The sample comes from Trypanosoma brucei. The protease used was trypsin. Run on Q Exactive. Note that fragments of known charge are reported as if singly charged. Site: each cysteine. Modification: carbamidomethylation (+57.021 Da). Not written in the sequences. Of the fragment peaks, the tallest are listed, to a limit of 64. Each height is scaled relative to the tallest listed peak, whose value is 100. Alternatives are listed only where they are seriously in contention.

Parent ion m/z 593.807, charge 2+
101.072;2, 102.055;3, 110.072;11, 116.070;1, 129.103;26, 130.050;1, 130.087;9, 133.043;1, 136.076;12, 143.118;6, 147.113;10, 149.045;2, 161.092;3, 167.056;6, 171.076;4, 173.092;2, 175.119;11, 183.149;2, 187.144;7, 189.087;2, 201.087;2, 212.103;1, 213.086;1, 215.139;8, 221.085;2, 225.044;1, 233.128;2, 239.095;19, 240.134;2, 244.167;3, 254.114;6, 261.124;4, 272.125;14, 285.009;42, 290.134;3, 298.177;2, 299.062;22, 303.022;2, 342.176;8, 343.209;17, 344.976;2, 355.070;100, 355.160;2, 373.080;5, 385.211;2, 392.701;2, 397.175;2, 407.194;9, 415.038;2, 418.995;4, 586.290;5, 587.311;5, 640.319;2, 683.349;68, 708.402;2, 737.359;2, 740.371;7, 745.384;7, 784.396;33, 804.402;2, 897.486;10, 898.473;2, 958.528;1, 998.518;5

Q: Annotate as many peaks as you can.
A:
m/z 161.092: a2+
m/z 171.076: b2-H2O+
m/z 175.119: y1+
m/z 189.087: b2+
m/z 272.125: b3-H2O+
m/z 290.134: b3+
m/z 342.176: y7++
m/z 343.209: y3+
m/z 355.160: internal ADAP
m/z 385.211: b4-H2O+
m/z 392.701: y8++
m/z 586.290: y6+
m/z 683.349: y7+
m/z 784.396: y8+
m/z 897.486: y9+
m/z 998.518: y10+

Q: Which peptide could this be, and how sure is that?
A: TSTITPGADAPR
Certainty: 99%

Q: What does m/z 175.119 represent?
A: m/z 175.119 is labelled y1+, which refers to the last residue (R), charge 1+.

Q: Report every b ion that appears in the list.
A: b2 and b3.

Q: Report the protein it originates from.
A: Uncharacterized protein (Tb09.160.2860, Q38FB5), residues 351 to 362.